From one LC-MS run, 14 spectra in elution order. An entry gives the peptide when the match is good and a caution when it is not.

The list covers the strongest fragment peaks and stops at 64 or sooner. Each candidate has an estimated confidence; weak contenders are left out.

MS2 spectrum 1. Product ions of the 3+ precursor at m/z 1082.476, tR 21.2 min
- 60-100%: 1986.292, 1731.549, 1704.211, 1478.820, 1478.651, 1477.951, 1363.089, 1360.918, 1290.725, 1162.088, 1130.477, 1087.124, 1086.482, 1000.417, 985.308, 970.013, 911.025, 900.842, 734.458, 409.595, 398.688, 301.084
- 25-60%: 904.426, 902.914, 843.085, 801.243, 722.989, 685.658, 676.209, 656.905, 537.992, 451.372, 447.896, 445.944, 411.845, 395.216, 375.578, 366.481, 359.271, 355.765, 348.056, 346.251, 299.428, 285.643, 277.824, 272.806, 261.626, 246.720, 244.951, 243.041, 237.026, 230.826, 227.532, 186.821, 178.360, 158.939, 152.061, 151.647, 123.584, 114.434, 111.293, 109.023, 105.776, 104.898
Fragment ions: nothing assigned
Possible identities: no peptide assigned

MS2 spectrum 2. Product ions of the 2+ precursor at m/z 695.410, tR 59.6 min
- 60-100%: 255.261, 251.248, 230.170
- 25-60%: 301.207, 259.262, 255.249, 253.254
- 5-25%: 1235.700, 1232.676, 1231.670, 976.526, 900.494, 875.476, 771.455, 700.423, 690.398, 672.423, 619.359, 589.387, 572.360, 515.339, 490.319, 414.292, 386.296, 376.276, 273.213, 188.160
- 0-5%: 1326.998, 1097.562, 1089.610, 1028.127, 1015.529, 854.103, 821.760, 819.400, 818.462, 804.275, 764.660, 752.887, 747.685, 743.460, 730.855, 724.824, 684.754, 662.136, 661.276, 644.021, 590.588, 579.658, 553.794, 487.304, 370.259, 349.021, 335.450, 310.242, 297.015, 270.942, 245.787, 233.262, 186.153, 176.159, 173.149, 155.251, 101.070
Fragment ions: y1 +K[+229.1629] 376.28; y2 +N 490.32; y6 976.53; y7 +L 1089.61; b1 +[+229.1629]-A 301.21; b2 +L 414.29; b3 +T 515.34; a1 273.21; a2 386.30; intact tag 230.17
Possible identities:
1. [+229.1629]-ALTRNDNK[+229.1629] | 0.50

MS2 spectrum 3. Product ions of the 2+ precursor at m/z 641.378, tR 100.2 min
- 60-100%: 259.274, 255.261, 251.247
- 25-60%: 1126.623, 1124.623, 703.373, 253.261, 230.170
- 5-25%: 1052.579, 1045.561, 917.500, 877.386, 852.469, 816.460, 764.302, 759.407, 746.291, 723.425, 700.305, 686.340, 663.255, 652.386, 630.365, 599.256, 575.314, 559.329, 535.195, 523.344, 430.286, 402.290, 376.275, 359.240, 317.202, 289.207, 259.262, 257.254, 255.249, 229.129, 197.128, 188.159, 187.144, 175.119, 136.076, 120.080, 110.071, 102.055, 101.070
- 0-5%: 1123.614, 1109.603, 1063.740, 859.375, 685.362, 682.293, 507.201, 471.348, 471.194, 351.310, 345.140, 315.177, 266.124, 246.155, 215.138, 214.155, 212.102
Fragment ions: y1 +K[+229.1629] 376.28; y2 +F 523.34; y3 +E 652.39; y4 +A 723.43; y5 +E 852.47; b1 +[+229.1629]-S 317.20; b2 +I 430.29; b3 +E 559.33; b4 +A 630.37; b5 +E 759.41; a1 289.21; a2 402.29; Imm-E 102.06; Imm-F 120.08; intact tag 230.17
Possible identities:
1. [+229.1629]-SIEAEFK[+229.1629] | 0.85

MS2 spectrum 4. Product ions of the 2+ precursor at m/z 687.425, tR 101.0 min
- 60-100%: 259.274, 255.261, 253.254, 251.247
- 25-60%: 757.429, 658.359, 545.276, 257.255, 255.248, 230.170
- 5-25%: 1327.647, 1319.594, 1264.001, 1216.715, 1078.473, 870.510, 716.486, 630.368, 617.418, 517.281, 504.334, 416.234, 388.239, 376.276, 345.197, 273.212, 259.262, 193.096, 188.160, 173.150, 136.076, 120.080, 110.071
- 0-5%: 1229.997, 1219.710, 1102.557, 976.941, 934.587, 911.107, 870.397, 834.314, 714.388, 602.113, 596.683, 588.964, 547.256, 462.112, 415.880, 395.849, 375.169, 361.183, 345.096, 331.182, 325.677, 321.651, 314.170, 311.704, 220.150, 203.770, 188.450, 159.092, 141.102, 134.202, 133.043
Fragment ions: y1 +K[+229.1629] 376.28; y2 +Q 504.33; y3 +I 617.42; y4 +V 716.49; b1 +[+229.1629]-D 345.20; b2 +A 416.23; b3 +E 545.28; b4 +I 658.36; b5 +V 757.43; b6 +I 870.51; a2 388.24; a3 517.28; a4 630.37; int(AEI) 314.17; intact tag 230.17
Possible identities:
1. [+229.1629]-DAEIVIQK[+229.1629] | 0.95

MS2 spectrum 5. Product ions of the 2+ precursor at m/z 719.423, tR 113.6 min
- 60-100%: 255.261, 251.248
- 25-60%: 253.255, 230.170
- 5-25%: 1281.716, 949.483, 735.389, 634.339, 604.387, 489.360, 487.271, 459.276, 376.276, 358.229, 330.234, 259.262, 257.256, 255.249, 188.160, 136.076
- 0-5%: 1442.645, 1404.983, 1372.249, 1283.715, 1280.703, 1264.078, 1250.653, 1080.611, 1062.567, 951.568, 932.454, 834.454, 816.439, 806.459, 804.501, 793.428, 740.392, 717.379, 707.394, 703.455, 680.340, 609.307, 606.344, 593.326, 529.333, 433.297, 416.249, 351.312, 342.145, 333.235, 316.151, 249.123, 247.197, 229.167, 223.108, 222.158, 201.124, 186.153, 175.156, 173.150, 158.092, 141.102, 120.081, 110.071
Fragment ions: y1 +K[+229.1629] 376.28; y2 +I 489.36; y3 +D 604.39; y4 +V 703.46; y5 +T 804.50; y6 +F 951.57; y7 +E 1080.61; b1 +[+229.1629]-Q 358.23; b2 +E 487.27; b3 +F 634.34; b4 +T 735.39; b5 +V 834.45; b6 +D 949.48; b7 +I 1062.57; b4-H2O 717.38; b5-H2O 816.44; b6-NH3 932.45; a1 330.23; a2 459.28; a3 606.34; a4 707.39; a5 806.46; int(TVD) 316.15; Imm-F 120.08; intact tag 230.17
Possible identities:
1. [+229.1629]-QEFTVDIK[+229.1629] | 0.99

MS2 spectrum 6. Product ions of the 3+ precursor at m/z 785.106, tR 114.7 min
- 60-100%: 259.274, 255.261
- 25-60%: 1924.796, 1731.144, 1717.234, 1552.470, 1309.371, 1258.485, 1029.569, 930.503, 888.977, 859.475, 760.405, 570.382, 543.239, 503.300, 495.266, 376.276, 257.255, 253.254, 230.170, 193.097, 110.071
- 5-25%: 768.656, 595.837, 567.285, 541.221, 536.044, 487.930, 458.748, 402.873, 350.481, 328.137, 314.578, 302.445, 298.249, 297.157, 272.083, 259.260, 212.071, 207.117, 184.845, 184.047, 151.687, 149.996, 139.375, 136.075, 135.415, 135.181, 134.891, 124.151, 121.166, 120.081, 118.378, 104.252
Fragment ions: y1 +K[+229.1629] 376.28; y3 +PP 570.38; b3 +[+229.1629]-SSV 503.30; b5 +QE 760.41; b6 +V 859.48; b7 +A 930.50; b8 +V 1029.57; intact tag 230.17
Possible identities:
1. [+229.1629]-SSVQEVAVPEESGAALPPK[+229.1629] | 0.90

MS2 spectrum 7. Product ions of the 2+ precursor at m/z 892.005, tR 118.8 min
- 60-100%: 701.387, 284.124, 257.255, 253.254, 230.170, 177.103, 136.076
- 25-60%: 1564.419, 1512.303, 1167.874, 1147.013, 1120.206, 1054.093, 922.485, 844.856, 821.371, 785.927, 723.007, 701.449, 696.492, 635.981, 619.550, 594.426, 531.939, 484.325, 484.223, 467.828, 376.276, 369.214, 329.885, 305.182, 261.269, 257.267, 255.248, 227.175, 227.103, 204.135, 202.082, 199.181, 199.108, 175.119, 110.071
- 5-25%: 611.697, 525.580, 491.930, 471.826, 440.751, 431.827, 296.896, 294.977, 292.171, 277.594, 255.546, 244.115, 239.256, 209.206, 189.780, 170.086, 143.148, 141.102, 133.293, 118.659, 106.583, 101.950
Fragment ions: nothing assigned
Possible identities: no reliable match

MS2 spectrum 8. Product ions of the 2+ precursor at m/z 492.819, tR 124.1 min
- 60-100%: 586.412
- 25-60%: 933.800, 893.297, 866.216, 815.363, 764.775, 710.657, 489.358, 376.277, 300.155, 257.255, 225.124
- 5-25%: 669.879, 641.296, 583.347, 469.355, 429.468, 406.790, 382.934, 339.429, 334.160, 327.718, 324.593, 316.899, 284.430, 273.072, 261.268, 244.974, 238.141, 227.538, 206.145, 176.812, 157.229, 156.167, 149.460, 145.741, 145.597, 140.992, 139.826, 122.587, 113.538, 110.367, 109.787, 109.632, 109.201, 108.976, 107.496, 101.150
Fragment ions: y1 +K[+229.1629] 376.28; y2 +I 489.36; y3 +P 586.41; b3 +[+42.0106]-SIG 300.16; b2-H2O 225.12
Possible identities:
1. [+42.0106]-SIGVPIK[+229.1629] | 0.55

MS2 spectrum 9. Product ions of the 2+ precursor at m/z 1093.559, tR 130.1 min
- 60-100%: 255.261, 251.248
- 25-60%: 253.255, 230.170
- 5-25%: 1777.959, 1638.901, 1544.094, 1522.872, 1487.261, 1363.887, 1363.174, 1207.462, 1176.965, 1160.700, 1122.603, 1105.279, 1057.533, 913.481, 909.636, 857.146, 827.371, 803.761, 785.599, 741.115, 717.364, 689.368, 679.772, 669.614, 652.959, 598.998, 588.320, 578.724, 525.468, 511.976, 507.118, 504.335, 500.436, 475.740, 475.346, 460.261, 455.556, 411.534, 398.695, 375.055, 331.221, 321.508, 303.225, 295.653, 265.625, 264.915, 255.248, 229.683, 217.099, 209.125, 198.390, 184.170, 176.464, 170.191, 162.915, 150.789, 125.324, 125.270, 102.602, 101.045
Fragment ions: y3 +AGK[+229.1629] 504.34; y9 1122.60; b1 +[+229.1629]-T 331.22; b2 +E 460.26; b3 +Q 588.32; b4 +E 717.36; b6-CH4SO 913.48; b8-CH4SO 1057.53; a1 303.23; a4 689.37; intact tag 230.17
Possible identities:
1. [+229.1629]-TEQELM[+15.9949]SGIEGFDAGK[+229.1629] | 0.90

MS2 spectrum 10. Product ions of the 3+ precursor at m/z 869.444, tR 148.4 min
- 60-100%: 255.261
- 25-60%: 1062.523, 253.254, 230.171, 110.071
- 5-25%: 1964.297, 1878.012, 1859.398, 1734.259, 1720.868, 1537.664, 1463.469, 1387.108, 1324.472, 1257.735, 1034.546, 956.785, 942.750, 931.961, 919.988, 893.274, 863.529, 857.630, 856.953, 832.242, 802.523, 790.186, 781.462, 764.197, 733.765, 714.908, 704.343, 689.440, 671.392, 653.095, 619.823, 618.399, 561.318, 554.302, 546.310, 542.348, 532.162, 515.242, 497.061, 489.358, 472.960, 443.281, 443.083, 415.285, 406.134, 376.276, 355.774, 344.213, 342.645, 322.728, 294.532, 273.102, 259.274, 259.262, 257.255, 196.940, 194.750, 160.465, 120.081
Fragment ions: nothing assigned
Possible identities: no reliable match

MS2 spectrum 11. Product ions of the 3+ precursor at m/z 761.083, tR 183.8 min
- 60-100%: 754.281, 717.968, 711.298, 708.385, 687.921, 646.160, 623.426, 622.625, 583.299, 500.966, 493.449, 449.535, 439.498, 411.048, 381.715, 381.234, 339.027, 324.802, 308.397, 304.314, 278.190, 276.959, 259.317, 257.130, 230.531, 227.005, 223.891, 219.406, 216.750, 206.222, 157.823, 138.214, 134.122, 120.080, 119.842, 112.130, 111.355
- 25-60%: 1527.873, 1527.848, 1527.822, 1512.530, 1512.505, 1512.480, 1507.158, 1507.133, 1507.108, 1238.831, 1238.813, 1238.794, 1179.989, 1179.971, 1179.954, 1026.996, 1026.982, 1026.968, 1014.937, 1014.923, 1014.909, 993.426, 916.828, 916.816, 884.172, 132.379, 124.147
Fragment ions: nothing assigned
Possible identities: none found

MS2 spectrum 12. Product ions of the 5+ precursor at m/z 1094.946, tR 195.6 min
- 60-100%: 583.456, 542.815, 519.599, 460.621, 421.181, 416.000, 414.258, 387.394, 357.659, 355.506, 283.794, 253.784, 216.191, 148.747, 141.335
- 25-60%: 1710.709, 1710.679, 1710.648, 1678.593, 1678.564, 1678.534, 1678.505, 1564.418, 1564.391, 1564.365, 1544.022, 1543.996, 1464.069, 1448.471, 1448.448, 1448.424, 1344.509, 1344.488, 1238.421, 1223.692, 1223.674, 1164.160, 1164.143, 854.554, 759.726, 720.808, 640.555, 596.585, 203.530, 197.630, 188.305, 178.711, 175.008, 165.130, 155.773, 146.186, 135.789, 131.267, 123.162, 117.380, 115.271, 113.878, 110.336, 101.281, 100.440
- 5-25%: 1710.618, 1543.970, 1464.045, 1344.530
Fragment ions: nothing assigned
Possible identities: no peptide assigned

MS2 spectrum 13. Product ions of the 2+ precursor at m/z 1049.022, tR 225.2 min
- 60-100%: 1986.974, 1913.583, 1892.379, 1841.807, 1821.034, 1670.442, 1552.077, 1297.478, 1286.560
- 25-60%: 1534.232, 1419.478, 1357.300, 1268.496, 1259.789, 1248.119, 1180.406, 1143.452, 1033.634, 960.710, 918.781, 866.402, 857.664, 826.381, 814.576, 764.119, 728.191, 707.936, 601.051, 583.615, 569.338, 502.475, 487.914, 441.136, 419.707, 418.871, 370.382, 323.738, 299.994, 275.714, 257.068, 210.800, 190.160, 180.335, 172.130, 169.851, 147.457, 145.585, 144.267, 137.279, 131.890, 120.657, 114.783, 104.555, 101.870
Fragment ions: nothing assigned
Possible identities: no reliable match

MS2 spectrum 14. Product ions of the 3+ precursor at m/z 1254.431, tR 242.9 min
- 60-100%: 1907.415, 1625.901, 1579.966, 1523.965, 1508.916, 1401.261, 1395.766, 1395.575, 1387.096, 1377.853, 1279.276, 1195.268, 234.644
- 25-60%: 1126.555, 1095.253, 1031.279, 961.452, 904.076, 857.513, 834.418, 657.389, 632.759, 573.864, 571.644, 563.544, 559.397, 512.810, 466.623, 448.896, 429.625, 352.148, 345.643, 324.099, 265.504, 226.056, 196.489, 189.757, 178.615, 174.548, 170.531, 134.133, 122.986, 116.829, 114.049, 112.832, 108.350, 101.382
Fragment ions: nothing assigned
Possible identities: none found

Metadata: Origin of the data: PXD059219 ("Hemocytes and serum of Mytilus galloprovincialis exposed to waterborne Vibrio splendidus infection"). Organism(s): Mytilus galloprovincialis. Sample conditions: run type: fraction series; material: hemocytes; tmt mix: 5 control and 5 Vibrio splendidus infected pools; fraction: high pH fraction 4. Protease: trypsin. The instrument used was LTQ Orbitrap Elite.